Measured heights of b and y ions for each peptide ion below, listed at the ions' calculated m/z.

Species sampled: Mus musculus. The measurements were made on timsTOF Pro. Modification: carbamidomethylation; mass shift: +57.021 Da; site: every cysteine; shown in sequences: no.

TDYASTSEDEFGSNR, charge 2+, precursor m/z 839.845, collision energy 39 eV
380.145	732	b3
451.182	563	b4
580.284	999	y5
953.396	718	y8
1040.428	844	y9

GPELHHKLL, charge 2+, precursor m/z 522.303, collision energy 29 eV
373.281	779	y3
397.208	558	b4
510.340	430	y4
534.267	813	b5
647.399	999	y5
671.326	732	b6
760.483	465	y6
799.421	290	b7
889.525	755	y7

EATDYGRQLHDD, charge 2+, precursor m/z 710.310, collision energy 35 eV
302.135	229	b3
386.131	759	y3
417.162	479	b4
499.215	552	y4
627.273	323	y5
637.246	333	b6
783.374	239	y6
793.348	146	b7
840.396	999	y7
921.406	458	b8
1003.459	531	y8
1034.490	635	b9

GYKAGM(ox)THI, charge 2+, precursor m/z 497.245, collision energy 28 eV
349.187	98	b3
370.208	272	y3
420.224	263	b4
477.246	389	b5
517.244	94	y4
574.265	450	y5
624.281	197	b6
645.302	999	y6
725.329	347	b7
773.397	295	y7
862.388	42	b8

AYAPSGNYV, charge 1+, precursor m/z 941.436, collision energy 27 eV
306.145	33	b3
395.193	41	y3
403.198	58	b4
452.214	32	y4
490.230	78	b5
539.246	19	y5
547.251	45	b6
636.299	999	y6
661.294	139	b7
707.336	296	y7
824.357	375	b8
870.399	40	y8

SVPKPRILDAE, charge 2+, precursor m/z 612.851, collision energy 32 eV
334.124	907	y3
509.308	292	b5
716.394	146	y6
778.493	369	b7
813.446	622	y7
941.541	438	y8
1038.594	999	y9
1077.641	315	b10

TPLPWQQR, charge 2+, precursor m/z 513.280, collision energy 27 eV
312.192	533	b3
431.236	495	y3
617.315	533	y4
714.368	999	y5
827.452	476	y6
924.505	438	y7